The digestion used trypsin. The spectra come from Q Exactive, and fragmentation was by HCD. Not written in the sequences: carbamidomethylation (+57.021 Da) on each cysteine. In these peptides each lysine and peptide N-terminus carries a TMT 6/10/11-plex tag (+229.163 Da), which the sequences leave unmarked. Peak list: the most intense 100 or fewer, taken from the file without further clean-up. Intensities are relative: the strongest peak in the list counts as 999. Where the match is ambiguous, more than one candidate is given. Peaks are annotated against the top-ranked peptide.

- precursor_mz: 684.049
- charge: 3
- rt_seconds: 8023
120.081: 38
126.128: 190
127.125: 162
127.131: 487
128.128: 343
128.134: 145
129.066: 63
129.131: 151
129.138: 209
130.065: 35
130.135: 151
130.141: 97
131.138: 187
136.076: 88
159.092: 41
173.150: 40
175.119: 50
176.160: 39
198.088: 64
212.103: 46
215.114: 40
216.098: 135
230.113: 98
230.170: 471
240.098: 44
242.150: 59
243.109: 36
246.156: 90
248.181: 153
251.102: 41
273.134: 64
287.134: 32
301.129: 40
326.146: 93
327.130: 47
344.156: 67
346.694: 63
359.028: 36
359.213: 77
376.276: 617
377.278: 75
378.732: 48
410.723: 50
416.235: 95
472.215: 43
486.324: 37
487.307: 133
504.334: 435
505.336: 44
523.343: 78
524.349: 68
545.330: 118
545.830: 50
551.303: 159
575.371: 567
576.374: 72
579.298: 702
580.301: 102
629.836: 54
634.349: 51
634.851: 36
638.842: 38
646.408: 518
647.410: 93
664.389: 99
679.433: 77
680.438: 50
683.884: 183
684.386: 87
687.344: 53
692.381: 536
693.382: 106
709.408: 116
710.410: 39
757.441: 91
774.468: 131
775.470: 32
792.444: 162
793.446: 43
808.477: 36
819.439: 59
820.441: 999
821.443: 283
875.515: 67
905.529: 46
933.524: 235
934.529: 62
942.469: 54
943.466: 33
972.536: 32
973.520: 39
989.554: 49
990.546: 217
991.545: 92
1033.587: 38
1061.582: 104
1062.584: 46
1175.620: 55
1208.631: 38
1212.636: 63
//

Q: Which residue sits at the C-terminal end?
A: The residue is lysine (K).

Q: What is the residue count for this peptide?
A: It contains 15 residues.

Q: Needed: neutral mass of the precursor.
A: Neutral mass: 2049.125 Da; formula: (m/z − 1.00728) × 3.

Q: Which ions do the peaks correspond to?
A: b5 (820.441), b3 (579.298), y1 (376.276), y3 (575.371), b4 (692.381), y4 (646.408), reporter (127.131), intact tag (230.170), y2 (504.334), reporter (128.128), b5+i (821.443), b6 (933.524), b7 (990.546), reporter (129.138), reporter (126.128), reporter (131.138), reporter (127.125), a5 (792.444), a3 (551.303), reporter (129.131), reporter (130.135), reporter (128.134), int NT (216.098), y2-NH3 (487.307), y5 (774.468), b4+i (693.382), b8 (1061.582), b3+i (580.301), a4 (664.389), int TQ (230.113), reporter (130.141), b2 (416.235), int NTQ-H2O (326.146), y4+i (647.410), b7+i (991.545), y5-NH3 (757.441), Imm-Y (136.076), b1 (359.213), y1+i (377.278), y3+i (576.374), int NTQ (344.156), y6 (875.515), int NT-H2O (198.088), int GA (129.066), b6+i (934.529), int LQ (242.150), b9 (1175.620), y7 (989.554), a6 (905.529), b8+i (1062.584), int TQ-H2O (212.103), y2+i (505.336), a5+i (793.446), b7-NH3 (973.520), a8 (1033.587), y2-H2O (486.324), int GAN (243.109), int ANT (287.134), b7-H2O (972.536), y5+i (775.470)

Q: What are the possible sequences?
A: EGYLQIGANTQAAQK
Probability: 0.99

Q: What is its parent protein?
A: Liver carboxylesterase 1 (CES1, P23141), residues 524 to 538.

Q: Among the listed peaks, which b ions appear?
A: b1, b2, b3, b4, b5, b6, b7, b8 and b9.

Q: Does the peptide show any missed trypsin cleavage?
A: None present.

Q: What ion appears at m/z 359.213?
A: m/z 359.213 is assigned as b1, that is, the first residue (E), charge 1+.